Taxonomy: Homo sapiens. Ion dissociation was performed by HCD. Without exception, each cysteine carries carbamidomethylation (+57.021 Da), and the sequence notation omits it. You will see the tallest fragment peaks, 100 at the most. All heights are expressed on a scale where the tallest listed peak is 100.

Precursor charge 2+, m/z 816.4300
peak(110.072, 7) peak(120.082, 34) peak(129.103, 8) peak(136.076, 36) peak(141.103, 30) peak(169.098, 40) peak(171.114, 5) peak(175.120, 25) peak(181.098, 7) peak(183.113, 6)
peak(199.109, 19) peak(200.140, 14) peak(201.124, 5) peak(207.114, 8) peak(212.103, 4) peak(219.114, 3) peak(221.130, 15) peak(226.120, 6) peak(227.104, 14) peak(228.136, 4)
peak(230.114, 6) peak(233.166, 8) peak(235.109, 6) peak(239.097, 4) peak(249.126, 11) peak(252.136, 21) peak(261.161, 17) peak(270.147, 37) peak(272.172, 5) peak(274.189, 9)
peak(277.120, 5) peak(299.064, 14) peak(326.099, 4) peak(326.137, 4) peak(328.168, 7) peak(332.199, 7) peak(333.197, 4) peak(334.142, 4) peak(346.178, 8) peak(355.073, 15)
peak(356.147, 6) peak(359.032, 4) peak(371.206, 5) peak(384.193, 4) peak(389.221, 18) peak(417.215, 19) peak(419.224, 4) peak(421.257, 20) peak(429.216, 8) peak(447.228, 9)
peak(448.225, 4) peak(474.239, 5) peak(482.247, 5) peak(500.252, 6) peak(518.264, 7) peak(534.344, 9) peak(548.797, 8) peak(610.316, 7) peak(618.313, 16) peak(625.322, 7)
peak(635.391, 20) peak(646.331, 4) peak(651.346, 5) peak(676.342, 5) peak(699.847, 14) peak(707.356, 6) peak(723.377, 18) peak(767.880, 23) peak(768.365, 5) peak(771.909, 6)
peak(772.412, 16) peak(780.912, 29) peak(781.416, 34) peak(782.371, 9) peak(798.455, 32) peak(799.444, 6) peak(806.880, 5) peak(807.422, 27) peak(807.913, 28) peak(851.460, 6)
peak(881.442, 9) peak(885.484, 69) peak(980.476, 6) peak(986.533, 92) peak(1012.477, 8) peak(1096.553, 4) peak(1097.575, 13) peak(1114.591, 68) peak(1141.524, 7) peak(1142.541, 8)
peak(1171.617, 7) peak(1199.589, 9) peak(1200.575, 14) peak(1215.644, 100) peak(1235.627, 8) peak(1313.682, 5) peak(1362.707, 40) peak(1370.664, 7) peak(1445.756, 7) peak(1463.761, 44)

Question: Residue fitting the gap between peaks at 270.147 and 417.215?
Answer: Subtraction gives 147.068, which matches the residue mass of phenylalanine (F) (147.068).

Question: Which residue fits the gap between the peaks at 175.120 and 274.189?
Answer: The difference is 99.069, which corresponds to valine (V), residue mass 99.068.

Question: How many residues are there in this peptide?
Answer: Residues: 14.

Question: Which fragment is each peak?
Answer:
175.120,y1
274.189,y2
421.257,y3
534.344,y4
635.391,y5
798.455,y6
885.484,y7
986.533,y8
1114.591,y9
1215.644,y10
1362.707,y11
1463.761,y12
780.912,y13++
169.098,b2
270.147,b3
417.215,b4
518.264,b5
646.331,b6
1097.575,y9-NH3
548.797,y9-H2O++
1445.756,y12-H2O
723.377,y12-H2O++
771.909,y13-H2O++
252.136,b3-H2O
500.252,b5-H2O
141.103,a2
389.221,a4
807.422,prec-H2O++
807.913,prec-NH3++
171.114,internal-PT-CO
181.098,internal-PT-H2O
199.109,internal-PT
212.103,internal-TQ-H2O
221.130,internal-TF-CO
230.114,internal-TQ
233.166,internal-LF-CO
249.126,internal-TF
261.161,internal-LF
328.168,internal-PTF-H2O
346.178,internal-PTF
447.228,internal-PTFT
120.082,immonium F
136.076,immonium Y
781.416,y13++ isotope

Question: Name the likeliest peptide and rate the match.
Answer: APTFTQTSYTLFVR
Estimated confidence: confident, 99%

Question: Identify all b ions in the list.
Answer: b2, b3, b4, b5 and b6.

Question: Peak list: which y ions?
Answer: y1, y2, y3, y4, y5, y6, y7, y8, y9, y10, y11, y12 and y13.

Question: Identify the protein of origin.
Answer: Protocadherin beta-16 (PCDHB16, Q9NRJ7), residues 448 to 461; it is shared, with other genes numbering 2.

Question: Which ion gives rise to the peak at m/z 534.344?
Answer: The signal at m/z 534.344 corresponds to y4, namely the last 4 residues (LFVR), charge 1+.